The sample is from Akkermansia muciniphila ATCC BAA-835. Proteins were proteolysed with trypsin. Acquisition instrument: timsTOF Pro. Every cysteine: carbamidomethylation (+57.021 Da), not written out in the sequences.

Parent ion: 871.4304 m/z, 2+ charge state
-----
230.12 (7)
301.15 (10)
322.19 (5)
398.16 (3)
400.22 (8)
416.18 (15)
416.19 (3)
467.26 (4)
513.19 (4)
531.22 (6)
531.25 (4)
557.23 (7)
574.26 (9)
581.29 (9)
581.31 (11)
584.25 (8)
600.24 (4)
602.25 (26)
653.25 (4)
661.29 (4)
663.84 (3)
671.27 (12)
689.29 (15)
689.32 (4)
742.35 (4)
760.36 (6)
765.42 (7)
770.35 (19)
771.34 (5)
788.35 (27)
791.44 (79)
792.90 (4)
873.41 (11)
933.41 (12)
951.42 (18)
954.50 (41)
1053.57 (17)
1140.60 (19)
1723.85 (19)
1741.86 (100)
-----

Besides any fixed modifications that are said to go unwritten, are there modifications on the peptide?
None.

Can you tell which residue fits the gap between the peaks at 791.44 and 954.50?
Observed 163.06, residue mass 163.06, matched to tyrosine (Y).

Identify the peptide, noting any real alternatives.
SAAADWSVYPLGTTFR
Posterior probability: 0.99
Close rivals: none close

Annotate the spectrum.
y2 = 322.19; y5 = 581.31; y7 = 791.44; y8 = 954.50; y9 = 1053.57; y10 = 1140.60; y11^2 = 663.84; b4 = 301.15; b5 = 416.18; b6 = 602.25; b7 = 689.29; b8 = 788.35; b9 = 951.42; b5-H2O = 398.16; b6-H2O = 584.25; b7-H2O = 671.27; b8-H2O = 770.35; b9-H2O = 933.41; a6 = 574.26; a7 = 661.29; a8 = 760.36; precursor = 1741.86

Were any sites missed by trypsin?
Missed sites: 0.

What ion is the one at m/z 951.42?
The peak at m/z 951.42 is the ion b9, which here means the first 9 residues (SAAADWSVY), charge 1+.

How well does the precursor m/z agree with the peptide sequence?
Calculated m/z 871.4308 implies an error of -0.5 ppm.